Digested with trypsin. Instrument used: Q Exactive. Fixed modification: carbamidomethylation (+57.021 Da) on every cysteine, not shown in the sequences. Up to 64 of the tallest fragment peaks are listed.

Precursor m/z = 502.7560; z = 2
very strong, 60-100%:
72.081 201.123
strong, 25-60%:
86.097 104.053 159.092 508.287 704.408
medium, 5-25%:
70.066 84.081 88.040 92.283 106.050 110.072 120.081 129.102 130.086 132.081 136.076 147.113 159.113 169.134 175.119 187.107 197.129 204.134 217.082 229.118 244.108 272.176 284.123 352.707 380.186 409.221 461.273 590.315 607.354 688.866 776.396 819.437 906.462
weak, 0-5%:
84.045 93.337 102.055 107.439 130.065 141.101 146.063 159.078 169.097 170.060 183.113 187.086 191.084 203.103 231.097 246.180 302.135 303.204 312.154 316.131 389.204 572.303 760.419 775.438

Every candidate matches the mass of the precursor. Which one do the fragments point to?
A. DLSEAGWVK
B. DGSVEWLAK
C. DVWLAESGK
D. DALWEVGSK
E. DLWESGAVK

Option E: DLWESGAVK.

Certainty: 95%
Annotation: imm V 72.081, imm E-18 84.045, imm K-17 84.081, imm L/I 86.097, a1 88.040, imm E 102.055, y1-18 129.102, y1-17 130.086, y1 147.113, imm W 159.092, a2 201.123, internal ES 217.082, b2 229.118, y2 246.180, internal WE 316.131, y7-17^2 380.186, y5 461.273, y6-18 572.303, y6 590.315, y7 776.396
Likely co-fragmented peptide: VSDPVVSFR/2 at m/z 503.27, with y1 175.119, b2 187.107, b3 302.135, y3 409.221, y4 508.287, y5 607.354, y6 704.408, y7 819.437, y8 906.462